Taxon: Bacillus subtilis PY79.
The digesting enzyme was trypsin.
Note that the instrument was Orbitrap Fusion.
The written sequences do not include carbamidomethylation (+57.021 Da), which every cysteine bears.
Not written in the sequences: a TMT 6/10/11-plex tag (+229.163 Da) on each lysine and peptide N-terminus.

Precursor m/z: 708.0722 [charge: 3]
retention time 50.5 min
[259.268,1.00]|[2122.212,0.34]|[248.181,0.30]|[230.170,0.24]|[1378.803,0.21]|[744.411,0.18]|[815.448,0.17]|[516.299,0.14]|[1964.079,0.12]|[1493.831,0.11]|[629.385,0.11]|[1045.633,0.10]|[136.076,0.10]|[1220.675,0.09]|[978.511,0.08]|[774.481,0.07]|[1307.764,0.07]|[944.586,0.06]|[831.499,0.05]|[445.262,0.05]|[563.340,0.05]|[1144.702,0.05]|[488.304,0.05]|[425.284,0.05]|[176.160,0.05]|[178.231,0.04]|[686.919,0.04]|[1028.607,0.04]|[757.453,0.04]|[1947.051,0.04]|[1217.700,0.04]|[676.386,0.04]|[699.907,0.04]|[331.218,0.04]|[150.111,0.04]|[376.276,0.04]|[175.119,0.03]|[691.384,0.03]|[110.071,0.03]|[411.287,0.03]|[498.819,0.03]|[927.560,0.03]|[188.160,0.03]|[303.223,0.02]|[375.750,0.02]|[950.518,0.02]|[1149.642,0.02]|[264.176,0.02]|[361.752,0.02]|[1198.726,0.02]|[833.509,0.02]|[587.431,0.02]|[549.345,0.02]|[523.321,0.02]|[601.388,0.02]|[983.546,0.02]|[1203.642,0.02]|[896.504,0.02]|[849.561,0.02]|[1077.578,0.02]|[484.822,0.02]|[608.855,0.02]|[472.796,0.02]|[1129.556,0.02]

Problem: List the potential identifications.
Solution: TNALN[Deamidated]AYVTGIGANKR
Reliability: 99%

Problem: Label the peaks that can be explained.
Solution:
* 136.08 = Y immonium
* 175.12 = y(1)
* 230.17 = cleaved tag
* 303.22 = a(1)
* 331.22 = b(1)
* 445.26 = b(2)
* 472.80 = y(7) 2+
* 488.30 = a(3)
* 516.30 = b(3)
* 523.32 = y(8) 2+
* 601.39 = a(4)
* 629.39 = b(4)
* 744.41 = b(5)
* 757.45 = y(5)-NH3
* 774.48 = y(5)
* 815.45 = b(6)
* 896.50 = y(15) 2+
* 927.56 = y(7)-NH3
* 944.59 = y(7)
* 950.52 = a(7)
* 978.51 = b(7)
* 1028.61 = y(8)-NH3
* 1045.63 = y(8)
* 1077.58 = b(8)
* 1144.70 = y(9)
* 1307.76 = y(10)
* 1378.80 = y(11)
* 1493.83 = y(12)
* 2122.21 = precursor

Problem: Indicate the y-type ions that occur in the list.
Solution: y1, y5, y7, y8, y9, y10, y11, y12 and y15.

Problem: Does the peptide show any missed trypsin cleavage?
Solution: Yes; the enzyme missed 1, after K15.